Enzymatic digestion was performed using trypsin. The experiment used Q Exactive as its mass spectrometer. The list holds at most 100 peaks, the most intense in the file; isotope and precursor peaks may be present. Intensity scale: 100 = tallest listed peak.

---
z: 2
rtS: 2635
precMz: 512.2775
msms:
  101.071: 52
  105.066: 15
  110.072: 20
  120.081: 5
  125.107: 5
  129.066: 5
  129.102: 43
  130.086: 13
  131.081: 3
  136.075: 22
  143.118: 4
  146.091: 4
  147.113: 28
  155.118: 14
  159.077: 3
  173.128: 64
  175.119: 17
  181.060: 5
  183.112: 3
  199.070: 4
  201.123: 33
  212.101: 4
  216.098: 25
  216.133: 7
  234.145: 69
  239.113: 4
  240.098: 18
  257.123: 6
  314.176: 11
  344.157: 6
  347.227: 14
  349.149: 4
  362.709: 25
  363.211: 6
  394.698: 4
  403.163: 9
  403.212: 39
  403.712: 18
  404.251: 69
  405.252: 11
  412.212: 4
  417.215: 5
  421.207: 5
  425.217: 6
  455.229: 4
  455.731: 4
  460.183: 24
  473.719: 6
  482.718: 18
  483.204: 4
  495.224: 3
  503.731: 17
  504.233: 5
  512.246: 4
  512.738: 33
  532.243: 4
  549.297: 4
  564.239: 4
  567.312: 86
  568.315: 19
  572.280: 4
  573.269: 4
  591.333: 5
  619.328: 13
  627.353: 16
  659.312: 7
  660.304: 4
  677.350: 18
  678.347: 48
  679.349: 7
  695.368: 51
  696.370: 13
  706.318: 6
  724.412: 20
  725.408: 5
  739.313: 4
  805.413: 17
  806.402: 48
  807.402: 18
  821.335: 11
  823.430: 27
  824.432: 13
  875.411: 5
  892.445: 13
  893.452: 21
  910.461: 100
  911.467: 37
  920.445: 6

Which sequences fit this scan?
LSQQYGLSK [0.99]

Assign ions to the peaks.
101.071: immonium Q, 129.102: y1-H2O, 130.086: y1-NH3, 136.075: immonium Y, 147.113: y1, 173.128: a2, 183.112: b2-H2O, 201.123: b2, 216.098: int. SQ, 216.133: y2-H2O, 234.145: y2, 257.123: int. QQ, 344.157: int. SQQ, 347.227: y3, 349.149: int. QYG, 403.212: y7-H2O(2+), 403.712: y7-H2O(2+) 13C, 404.251: y4, 405.252: y4 13C, 412.212: y7(2+), 421.207: int. YGLS, 549.297: y5-H2O, 567.312: y5, 568.315: y5 13C, 659.312: b6-H2O, 660.304: b6-NH3, 677.350: y6-H2O, 678.347: y6-NH3, 679.349: y6-NH3 13C, 695.368: y6, 696.370: y6 13C, 805.413: y7-H2O, 806.402: y7-NH3, 807.402: y7-NH3 13C, 823.430: y7, 824.432: y7 13C, 892.445: y8-H2O, 910.461: y8, 911.467: y8 13C

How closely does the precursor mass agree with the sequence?
The mass error is +0.8 ppm, as the calculated m/z is 512.2771.

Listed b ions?
b2.

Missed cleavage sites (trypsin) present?
Missed cleavages: none.

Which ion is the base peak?
You are looking at y8 at m/z 910.461, which corresponds to the last 8 residues (SQQYGLSK), charge 1+.